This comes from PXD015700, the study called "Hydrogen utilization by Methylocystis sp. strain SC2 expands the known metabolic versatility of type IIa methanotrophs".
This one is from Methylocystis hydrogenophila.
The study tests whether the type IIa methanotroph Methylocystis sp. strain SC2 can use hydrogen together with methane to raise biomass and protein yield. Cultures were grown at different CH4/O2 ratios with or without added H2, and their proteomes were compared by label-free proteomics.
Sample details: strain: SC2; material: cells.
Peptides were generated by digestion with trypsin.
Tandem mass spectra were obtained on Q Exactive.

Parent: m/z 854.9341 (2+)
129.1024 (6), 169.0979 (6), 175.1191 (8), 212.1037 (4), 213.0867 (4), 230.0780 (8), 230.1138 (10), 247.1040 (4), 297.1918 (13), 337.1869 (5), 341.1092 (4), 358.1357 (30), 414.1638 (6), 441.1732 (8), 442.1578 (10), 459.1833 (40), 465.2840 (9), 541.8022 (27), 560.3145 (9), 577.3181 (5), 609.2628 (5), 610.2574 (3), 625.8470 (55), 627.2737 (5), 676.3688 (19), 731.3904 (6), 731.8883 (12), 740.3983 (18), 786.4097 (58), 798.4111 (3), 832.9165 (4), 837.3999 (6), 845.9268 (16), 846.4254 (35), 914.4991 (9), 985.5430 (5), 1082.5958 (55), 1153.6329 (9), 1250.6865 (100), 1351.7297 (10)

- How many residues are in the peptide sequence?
  16 residues.

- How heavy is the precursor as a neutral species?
  It is 1707.854 Da, since (m/z − 1.00728) × 2 gives that value.

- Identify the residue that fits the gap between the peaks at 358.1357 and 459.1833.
  It works out to 101.0476, which fits threonine (T) (residue mass 101.0477).

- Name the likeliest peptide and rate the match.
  {"NDQTPAPAKPESQGLR": "secure, 99%"}

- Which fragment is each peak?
  1250.69 -> y12 | 786.41 -> y7 | 1082.60 -> y10 | 625.85 -> y12++ | 459.18 -> b4 | 846.43 -> precursor-NH3++ | 358.14 -> b3 | 541.80 -> y10++ | 676.37 -> y13++ | 740.40 -> y14++ | 845.93 -> precursor-H2O++ | 297.19 -> int. PAK | 731.89 -> y14-NH3++ | 1351.73 -> y13 | 442.16 -> b4-NH3 | 230.11 -> int. QT | 560.31 -> y5 | 1153.63 -> y11 | 465.28 -> int. PAPAK | 914.50 -> y8 | 175.12 -> y1 | 230.08 -> b2 | 441.17 -> b4-H2O | 169.10 -> int. PA | 731.39 -> y14-H2O++ | 627.27 -> b6 | 985.54 -> y9 | 577.32 -> y11++ | 609.26 -> b6-H2O | 337.19 -> int. PAPA | 341.11 -> b3-NH3 | 212.10 -> int. QT-H2O

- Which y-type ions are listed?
  y1, y5, y7, y8, y9, y10, y11, y12, y13 and y14.

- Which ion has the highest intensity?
  The ion y12 accounts for m/z 1250.6865: the last 12 residues (PAPAKPESQGLR), charge 1+.

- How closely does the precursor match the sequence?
  Against the calculated m/z of 854.9343, the error is -0.2 ppm.